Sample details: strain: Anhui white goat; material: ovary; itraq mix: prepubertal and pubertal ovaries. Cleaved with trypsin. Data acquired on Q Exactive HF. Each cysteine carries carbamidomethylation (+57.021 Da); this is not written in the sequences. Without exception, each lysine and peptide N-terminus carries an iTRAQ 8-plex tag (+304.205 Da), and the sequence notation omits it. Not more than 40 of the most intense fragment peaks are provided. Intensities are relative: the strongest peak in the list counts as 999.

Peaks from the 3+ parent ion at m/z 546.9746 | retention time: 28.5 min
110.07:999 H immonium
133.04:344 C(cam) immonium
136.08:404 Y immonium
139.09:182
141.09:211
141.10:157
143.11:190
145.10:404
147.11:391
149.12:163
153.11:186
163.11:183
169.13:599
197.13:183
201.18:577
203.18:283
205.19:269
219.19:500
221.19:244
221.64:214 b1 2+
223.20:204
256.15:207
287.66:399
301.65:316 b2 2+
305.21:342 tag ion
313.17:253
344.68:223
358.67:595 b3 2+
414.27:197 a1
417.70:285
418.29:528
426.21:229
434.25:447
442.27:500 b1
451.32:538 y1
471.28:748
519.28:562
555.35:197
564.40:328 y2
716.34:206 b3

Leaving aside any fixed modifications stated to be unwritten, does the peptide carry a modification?
The answer is no.

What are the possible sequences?
HCNYPVIK [probable]

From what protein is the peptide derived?
Sushi domain-containing protein (A0A452EHK4), residues 22 to 29.